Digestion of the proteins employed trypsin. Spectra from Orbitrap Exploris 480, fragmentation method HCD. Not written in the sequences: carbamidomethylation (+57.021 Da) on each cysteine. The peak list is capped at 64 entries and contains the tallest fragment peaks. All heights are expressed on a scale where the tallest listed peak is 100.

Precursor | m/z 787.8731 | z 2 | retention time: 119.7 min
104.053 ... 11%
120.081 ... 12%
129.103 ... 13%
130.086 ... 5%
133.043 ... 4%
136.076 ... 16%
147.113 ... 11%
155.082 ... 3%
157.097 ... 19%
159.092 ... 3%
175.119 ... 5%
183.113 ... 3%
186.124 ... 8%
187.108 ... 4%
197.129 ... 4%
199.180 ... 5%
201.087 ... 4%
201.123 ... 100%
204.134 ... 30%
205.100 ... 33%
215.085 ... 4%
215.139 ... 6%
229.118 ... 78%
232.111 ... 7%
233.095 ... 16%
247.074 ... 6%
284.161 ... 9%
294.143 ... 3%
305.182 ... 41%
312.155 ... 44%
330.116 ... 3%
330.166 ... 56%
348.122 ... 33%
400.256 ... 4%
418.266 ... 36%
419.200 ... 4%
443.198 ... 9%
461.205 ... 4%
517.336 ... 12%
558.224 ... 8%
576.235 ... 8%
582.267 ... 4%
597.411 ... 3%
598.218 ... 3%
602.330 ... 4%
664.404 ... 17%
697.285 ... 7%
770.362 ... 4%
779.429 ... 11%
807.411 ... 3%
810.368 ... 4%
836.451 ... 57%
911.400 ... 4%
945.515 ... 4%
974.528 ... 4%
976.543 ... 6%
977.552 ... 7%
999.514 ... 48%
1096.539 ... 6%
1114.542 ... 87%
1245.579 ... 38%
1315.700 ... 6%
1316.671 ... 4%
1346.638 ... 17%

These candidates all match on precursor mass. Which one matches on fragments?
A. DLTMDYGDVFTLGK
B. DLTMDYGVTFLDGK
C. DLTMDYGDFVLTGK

DLTMDYGDFVLTGK, candidate C. Match counts for b and y ions: 14 for A, 12 for B and 16 for C.

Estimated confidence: 99%
Fragment matches: immonium M 104.053; immonium F 120.081; y_1-H2O+ 129.103; y_1-NH3+ 130.086; immonium Y 136.076; y_1+ 147.113; y_2-H2O+ 186.124; y_2-NH3+ 187.108; internal-LT-H2O 197.129; a_2+ 201.123; y_2+ 204.134; internal-TM-CO 205.100; internal-TM-H2O 215.085; internal-LT 215.139; b_2+ 229.118; internal-TM 233.095; internal-MD 247.074; y_3+ 305.182; b_3-H2O+ 312.155; b_3+ 330.166; internal-TMD 348.122; y_4-H2O+ 400.256; y_4+ 418.266; b_4-H2O+ 443.198; b_4+ 461.205; y_5+ 517.336; b_5-H2O+ 558.224; b_5+ 576.235; y_6+ 664.404; y_7+ 779.429; y_8+ 836.451; y_9+ 999.514; y_10-H2O+ 1096.539; y_10+ 1114.542; y_11+ 1245.579; y_12+ 1346.638